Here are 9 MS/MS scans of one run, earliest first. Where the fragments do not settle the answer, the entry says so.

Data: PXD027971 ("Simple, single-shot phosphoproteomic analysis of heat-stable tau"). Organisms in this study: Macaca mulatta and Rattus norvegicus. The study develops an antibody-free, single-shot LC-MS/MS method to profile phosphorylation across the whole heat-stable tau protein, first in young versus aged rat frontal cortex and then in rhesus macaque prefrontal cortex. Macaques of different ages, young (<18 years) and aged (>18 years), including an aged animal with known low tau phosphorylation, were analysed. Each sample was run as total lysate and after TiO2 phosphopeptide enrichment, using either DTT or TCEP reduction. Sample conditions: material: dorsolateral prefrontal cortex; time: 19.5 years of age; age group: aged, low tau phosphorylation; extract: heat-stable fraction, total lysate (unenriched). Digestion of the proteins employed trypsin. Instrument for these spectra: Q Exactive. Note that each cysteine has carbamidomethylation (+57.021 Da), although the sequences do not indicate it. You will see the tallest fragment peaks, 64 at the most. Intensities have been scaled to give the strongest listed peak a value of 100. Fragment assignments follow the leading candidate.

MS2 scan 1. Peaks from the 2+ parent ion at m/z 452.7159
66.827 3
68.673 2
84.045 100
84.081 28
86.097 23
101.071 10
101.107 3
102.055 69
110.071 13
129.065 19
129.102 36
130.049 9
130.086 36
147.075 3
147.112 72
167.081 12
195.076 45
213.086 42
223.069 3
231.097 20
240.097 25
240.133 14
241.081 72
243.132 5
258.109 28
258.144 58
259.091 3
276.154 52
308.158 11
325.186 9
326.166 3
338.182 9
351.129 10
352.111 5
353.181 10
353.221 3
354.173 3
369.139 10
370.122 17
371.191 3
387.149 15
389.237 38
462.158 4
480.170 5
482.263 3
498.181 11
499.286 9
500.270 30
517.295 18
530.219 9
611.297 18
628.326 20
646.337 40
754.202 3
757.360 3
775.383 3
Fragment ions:
84.045 → Imm-E-H2O
84.081 → Imm-K-NH3
86.097 → Imm-L/I
101.071 → Imm-Q
101.107 → Imm-K
102.055 → a1
129.102 → y1-H2O
130.086 → y1-NH3
147.112 → y1
231.097 → a2
240.097 → EQ-H2O internal
241.081 → b2-H2O
243.132 → IE internal
258.109 → EQ internal
258.144 → y2-H2O
259.091 → b2
276.154 → y2
353.181 → EQI-H2O internal
369.139 → EEQ-H2O internal
370.122 → b3-H2O
371.191 → EQI internal
387.149 → EEQ internal
389.237 → y3
498.181 → b4-H2O
499.286 → y4-H2O
500.270 → y4-NH3
517.295 → y4
628.326 → y5-H2O
646.337 → y5
775.383 → y6
Proposed peptide: EEEQIEK, probability 99%
Mods: none | Precursor error: -1.4 ppm | Bond coverage: 6 of 6 | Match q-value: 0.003 | Residues the ladder does not order: none

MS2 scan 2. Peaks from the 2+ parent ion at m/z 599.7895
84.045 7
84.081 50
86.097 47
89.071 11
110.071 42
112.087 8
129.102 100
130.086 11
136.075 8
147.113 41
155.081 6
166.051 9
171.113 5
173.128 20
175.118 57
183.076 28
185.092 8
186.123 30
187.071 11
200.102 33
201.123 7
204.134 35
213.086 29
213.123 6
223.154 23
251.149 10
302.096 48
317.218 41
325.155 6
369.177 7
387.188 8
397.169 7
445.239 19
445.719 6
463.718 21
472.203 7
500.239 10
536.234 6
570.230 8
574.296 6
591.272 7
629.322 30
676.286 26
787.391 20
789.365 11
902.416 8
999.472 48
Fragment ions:
84.045 → Imm-Q-NH3
84.081 → Imm-K-NH3
129.102 → y1-H2O
130.086 → y1-NH3
147.113 → y1
183.076 → b2-NH3
200.102 → b2
445.239 → y5
500.239 → y11 2+
591.272 → parent-NH3 2+
629.322 → y7
787.391 → y9
902.416 → y10
999.472 → y11
Proposed peptide: AQPDGTPSPGGSK, probability 95%
Mods: none | Precursor error: +1.6 ppm | Bond coverage: 6 of 12 | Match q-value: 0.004 | Protein: non-specific serine/threonine protein kinase (TTBK1, F6T5I5) | Location: 1393-1405 | Residues the ladder does not order: A1-Q2, G5-T6, P7-S8, P9-S12

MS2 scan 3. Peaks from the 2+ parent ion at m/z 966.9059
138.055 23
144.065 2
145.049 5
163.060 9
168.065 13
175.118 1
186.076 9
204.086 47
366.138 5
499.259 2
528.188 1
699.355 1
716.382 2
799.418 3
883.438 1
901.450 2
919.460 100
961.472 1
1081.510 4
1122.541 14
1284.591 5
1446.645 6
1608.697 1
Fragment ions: none made
Proposed peptide: no confident match

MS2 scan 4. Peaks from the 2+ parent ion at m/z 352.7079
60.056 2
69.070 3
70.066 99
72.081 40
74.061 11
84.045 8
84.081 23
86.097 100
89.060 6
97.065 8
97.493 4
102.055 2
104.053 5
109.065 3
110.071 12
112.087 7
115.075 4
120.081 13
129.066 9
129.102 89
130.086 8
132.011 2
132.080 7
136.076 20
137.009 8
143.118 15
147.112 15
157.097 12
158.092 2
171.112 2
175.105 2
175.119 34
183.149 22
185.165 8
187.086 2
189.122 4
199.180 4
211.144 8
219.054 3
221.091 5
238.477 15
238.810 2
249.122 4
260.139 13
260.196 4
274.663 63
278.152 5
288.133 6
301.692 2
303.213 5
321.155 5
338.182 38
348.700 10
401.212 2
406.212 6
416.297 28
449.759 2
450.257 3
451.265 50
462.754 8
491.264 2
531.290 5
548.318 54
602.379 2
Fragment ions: none made
Proposed peptide: no peptide assigned

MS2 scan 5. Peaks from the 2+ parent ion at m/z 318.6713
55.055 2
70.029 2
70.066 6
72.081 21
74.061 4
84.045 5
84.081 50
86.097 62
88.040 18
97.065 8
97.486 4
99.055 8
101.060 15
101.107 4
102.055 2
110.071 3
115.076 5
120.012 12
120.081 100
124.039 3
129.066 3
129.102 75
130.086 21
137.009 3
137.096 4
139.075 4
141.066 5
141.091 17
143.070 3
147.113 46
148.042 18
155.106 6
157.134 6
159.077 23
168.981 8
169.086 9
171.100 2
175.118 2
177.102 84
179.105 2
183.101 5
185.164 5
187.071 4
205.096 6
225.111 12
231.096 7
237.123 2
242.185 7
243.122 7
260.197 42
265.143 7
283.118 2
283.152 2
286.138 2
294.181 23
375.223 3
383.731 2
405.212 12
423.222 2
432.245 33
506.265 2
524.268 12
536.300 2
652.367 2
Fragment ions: none made
Proposed peptide: not identified

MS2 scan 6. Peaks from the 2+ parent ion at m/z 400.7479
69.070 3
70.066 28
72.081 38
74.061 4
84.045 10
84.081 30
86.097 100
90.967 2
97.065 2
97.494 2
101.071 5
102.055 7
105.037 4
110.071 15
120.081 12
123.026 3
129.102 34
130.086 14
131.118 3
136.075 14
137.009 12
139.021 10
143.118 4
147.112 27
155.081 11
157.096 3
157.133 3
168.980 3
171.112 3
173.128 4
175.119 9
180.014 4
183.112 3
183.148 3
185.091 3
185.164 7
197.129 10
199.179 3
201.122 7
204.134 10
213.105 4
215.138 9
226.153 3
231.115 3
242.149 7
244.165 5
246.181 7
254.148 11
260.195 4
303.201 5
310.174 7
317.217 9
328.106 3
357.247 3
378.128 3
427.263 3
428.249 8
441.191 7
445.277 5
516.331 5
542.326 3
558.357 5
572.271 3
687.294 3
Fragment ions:
84.045 → Imm-E-H2O
84.081 → Imm-K-NH3
86.097 → Imm-L/I
101.071 → Imm-Q
102.055 → a1
129.102 → y1-H2O
130.086 → y1-NH3
147.112 → y1
204.134 → y2
215.138 → a2
317.217 → y3
427.263 → y4-H2O
428.249 → y4-NH3
445.277 → y4
558.357 → y5
Proposed peptide: ELIQLGK, probability 90%
Mods: none | Precursor error: +1.1 ppm | Bond coverage: 5 of 6 | Residues the ladder does not order: E1-L2

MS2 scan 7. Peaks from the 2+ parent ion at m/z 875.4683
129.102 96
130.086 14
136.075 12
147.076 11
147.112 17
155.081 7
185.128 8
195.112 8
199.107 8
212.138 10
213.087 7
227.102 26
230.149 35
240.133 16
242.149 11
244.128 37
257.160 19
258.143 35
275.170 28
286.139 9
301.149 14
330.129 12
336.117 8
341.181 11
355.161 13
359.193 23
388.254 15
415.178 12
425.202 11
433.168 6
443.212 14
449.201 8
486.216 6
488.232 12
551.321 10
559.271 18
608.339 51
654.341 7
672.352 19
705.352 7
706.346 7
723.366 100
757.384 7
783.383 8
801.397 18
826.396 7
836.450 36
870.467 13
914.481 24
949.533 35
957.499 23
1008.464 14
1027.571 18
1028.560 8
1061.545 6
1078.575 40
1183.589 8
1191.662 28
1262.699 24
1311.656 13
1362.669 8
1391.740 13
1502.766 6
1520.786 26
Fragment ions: none made
Proposed peptide: no confident match

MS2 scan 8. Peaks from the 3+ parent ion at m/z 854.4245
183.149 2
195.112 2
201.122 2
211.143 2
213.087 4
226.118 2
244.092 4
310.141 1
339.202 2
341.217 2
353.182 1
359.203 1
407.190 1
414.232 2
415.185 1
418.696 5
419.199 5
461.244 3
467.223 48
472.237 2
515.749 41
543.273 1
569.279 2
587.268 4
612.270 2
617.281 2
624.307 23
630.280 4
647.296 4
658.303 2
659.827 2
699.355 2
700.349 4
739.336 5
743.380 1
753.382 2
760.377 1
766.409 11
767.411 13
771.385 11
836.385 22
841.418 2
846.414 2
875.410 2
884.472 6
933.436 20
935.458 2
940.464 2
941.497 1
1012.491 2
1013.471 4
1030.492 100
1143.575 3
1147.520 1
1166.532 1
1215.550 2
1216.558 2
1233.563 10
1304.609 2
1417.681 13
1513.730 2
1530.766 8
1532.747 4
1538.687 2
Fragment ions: none made
Proposed peptide: unassigned
Seems to contain ions of: SSSTGNLLDKDDLAIPPPDYGAASR, 3+, precursor 854.09. Ions: y5 461.244, y6 624.307, b7 647.296, y7 739.336, y8 836.385, b9 875.410, y9 933.436, y10 1030.492, y11 1143.575, b12 1233.563, b14 1417.681, b15 1530.766

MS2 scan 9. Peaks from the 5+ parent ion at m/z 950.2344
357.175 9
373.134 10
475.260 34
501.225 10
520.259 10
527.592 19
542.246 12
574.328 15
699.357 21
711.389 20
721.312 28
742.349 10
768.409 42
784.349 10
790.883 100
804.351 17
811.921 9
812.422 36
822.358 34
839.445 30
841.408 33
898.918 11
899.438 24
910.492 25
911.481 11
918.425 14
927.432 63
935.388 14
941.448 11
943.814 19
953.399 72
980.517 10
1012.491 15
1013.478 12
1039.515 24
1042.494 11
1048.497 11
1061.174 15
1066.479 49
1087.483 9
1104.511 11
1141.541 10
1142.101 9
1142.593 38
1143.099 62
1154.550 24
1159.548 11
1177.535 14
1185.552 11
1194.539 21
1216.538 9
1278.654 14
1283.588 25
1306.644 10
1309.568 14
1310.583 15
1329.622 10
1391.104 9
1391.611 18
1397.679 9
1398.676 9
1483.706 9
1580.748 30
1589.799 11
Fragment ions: none made
Proposed peptide: not identified